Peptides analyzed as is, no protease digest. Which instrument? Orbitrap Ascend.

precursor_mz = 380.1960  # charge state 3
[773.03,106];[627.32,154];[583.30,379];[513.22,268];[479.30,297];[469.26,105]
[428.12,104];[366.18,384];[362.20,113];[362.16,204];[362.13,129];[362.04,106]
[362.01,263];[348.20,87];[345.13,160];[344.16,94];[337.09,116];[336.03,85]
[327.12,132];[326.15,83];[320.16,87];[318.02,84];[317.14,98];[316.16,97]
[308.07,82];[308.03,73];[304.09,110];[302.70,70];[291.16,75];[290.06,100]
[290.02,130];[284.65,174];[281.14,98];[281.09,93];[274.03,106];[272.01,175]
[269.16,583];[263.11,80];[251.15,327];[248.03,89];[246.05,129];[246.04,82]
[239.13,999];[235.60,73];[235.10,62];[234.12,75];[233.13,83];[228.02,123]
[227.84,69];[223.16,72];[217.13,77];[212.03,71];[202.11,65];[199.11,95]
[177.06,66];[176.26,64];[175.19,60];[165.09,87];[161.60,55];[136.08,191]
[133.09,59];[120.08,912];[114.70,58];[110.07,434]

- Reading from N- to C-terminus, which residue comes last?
  Leucine or isoleucine, L/I.

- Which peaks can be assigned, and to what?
  y2 +HL at 269.16; y4 +PL at 479.30; b2 +IH at 251.15; b3 +D at 366.18; b4 +M[Oxidation] at 513.22; a2 at 223.16; internal PLH at 348.20; imm(H) at 110.07; imm(F) at 120.08

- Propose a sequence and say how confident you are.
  {"IHDM[Oxidation]FPLHL": "99%"}

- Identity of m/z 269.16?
  That's y2 at m/z 269.16, in other words the last 2 residues (HL), charge 1+.

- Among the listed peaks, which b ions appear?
  b2, b3 and b4.

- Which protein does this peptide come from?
  Serine/threonine-protein phosphatase 6 regulatory ankyrin repeat subunit C (ANKRD52, Q8NB46), residues 370 to 378.

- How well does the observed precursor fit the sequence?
  m/z calculated: 380.1953. Resulting error: +1.8 ppm.